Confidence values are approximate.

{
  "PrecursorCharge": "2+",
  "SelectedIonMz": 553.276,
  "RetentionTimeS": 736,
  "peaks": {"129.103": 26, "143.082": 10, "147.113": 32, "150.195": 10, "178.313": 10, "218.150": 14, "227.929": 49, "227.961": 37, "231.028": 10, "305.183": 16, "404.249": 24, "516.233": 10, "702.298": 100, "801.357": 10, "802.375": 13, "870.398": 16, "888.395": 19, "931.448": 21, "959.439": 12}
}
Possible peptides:
1. RNNMADVSAK [very high, 99%]
PTMs: none
What each peak is:
| m/z | ion |
|---|---|
| 147.113 | y1 |
| 218.150 | y2 |
| 305.183 | y3 |
| 404.249 | y4 |
| 516.233 | b4 |
| 702.298 | b6 |
| 801.357 | b7 |
| 888.395 | b8 |
| 959.439 | b9 |
| 129.103 | y1-H2O |
| 931.448 | y9-H2O |
| 870.398 | b8-H2O |

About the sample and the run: The study's record names Mus musculus and Heterocephalus glaber. Recorded for this sample: extract: in-gel tryptic digest. Digest: trypsin. The peptide ions were fragmented by HCD; the mass spectrometer was Orbitrap Exploris 480.